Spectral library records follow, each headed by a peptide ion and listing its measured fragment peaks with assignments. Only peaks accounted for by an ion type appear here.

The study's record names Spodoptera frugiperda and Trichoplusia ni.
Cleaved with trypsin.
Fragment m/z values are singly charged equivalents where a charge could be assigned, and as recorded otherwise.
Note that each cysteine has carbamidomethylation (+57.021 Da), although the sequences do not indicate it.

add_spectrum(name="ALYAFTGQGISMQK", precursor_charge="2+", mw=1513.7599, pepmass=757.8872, mass_to_charge=[120.08, 129.10, 130.09, 136.08, 147.11, 157.13, 185.13, 243.11, 275.17, 348.19, 391.24, 406.21, 419.23, 493.24, 657.32, 663.35, 791.40, 848.43, 949.48, 1096.54, 1167.58, 1330.64], abundance=[34, 290, 29, 445, 123, 277, 253, 47, 61, 473, 35, 50, 175, 271, 61, 176, 50, 603, 847, 1000, 761, 225], annotation=["imm. F", "y1-H2O", "y1-NH3", "imm. Y", "y1", "a2", "b2", "internal GQG", "y2", "b3", "a4", "y3", "b4", "y4", "y12-NH3^2", "y6", "y7", "y8", "y9", "y10", "y11", "y12"])
Probability: 99%

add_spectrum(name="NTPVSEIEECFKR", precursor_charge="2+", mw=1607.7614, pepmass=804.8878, mass_to_charge=[169.13, 175.12, 188.10, 197.13, 216.10, 284.16, 610.30, 688.34, 697.35, 739.36, 868.40, 981.48, 1110.53, 1197.56, 1296.62, 1393.66], abundance=[212, 155, 147, 157, 87, 64, 67, 49, 347, 151, 220, 154, 165, 1000, 272, 451], annotation=["internal PV-CO", "y1", "a2", "internal PV", "b2", "internal PVS", "y4", "y11-H2O^2", "y11^2", "y5", "y6", "y7", "y8", "y9", "y10", "y11"])
Probability: 99%